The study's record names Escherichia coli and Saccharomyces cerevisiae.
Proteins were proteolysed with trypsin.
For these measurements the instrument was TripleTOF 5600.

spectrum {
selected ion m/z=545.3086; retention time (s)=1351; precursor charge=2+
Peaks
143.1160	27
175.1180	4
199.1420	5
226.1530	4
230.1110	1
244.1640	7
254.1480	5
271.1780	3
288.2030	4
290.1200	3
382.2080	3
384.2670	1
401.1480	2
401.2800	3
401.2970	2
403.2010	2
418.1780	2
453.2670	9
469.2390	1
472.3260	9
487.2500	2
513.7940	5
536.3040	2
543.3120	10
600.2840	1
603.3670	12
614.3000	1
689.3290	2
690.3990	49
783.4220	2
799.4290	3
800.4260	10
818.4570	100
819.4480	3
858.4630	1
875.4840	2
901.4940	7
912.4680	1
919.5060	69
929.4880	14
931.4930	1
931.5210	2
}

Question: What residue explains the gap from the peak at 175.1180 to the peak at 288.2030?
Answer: Gap: 113.0850 | Match: leucine or isoleucine (L/I) | Residue mass: 113.0841

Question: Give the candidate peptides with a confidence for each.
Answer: {"(cam)-LTQSMAIIR": "90%"}

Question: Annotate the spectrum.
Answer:
- a1, 143.12
- y1, 175.12
- a2, 244.16
- b2-H2O, 254.15
- y2-NH3, 271.18
- y2, 288.20
- internal-SMA, 290.12
- b3-H2O, 382.21
- y3-NH3, 384.27
- internal-SMAI, 403.20
- internal-QSMA, 418.18
- b4-H2O, 469.24
- y4, 472.33
- b4, 487.25
- p-H2O++, 536.30
- b5-H2O, 600.28
- y5, 603.37
- b6, 689.33
- y6, 690.40
- y7, 818.46
- y8-H2O, 901.49
- y8, 919.51

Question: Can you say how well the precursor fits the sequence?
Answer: The expected m/z is 545.3079, making the error +1.3 ppm.

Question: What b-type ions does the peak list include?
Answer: b4 and b6.